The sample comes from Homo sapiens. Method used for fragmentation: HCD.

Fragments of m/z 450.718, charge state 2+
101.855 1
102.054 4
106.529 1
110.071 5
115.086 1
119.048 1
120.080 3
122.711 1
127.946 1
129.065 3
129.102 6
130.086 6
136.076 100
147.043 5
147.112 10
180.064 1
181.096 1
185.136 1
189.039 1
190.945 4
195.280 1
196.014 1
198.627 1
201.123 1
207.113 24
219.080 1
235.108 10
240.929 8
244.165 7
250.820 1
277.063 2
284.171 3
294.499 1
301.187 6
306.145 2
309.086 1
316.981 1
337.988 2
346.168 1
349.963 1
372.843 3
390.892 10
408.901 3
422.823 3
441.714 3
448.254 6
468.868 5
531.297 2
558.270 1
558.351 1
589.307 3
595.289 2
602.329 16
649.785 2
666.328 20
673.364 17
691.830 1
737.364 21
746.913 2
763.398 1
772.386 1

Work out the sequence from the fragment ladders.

A precursor at m/z 450.718 with charge 2+ means a neutral mass of 899.421 Da.

y ladder from the C-terminus, baseline water + proton = 19.018:
y1 147.112: +128.094 = K
y2 244.165: +97.053 = P
y3 301.187: +57.022 = G
y4 448.254: +147.067 = F
y5 595.289: +147.035 = M(+15.99)
y6 666.328: +71.039 = A
y7 737.364: +71.036 = A
Delta mass, final y ion to intact peptide (MH+): 163.06 = Y

b ions: N-terminus first, starting mass one proton (1.007):
b2 235.108: +234.101 = a gap (could be A + Y, or F + S, or H + P, in either order)
b3 306.145: +71.037 = A

Calculated mass 899.421 Da; matched peptide YAAM(ox)FGPK.

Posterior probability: 99%
Explained peaks:
* 136.076 = immonium Y
* 207.113 = a2
* 737.364 = y7
* 666.328 = y6
* 673.364 = y7-CH4SO
* 602.329 = y6-CH4SO
* 235.108 = b2
* 147.112 = y1
* 244.165 = y2
* 448.254 = y4
* 301.187 = y3
* 129.102 = y1-H2O
* 130.086 = y1-NH3
* 120.080 = immonium F
* 441.714 = precursor-H2O++
* 595.289 = y5
* 306.145 = b3
* 219.080 = internal AM(ox)